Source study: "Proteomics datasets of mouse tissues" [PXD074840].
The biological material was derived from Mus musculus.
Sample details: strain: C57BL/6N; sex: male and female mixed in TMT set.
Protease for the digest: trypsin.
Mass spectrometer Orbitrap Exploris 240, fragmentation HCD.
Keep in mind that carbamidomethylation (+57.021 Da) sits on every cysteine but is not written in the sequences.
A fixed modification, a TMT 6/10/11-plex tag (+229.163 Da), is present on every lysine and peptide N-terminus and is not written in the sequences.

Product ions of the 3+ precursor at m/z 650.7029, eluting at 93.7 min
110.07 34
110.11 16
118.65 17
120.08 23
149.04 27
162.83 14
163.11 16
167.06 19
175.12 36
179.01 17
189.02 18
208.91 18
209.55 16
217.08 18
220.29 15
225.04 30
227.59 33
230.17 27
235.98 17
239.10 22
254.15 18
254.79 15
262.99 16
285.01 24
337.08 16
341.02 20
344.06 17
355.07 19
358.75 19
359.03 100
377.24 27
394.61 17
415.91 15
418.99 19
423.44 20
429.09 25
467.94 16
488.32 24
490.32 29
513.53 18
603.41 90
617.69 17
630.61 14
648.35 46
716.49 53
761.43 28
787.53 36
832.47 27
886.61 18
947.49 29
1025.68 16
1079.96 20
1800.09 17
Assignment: FLLLASEDALCTVLR [high]
Chemical formula: C85[13C]4H149N20[15N]O25S
Calculated monoisotopic mass: 1949.0859 Da
Share of listed intensity explained: 36%
Bond coverage: 11 of 14
Source protein: Stalled ribosome sensor GCN1 (Gcn1, E9PVA8)
Position in protein: 530-544
Taxon: Mus musculus
Neutral mass: 1949.087 Da
Order not shown by the fragments: S6-E7, T12-L14
Explained peaks:
* 120.08 = immonium F
* 175.12 = y1
* 230.17 = cleaved tag
* 377.24 = b1
* 488.32 = y4
* 490.32 = b2
* 603.41 = b3
* 648.35 = y5
* 716.49 = b4
* 761.43 = y6
* 787.53 = b5
* 832.47 = y7
* 947.49 = y8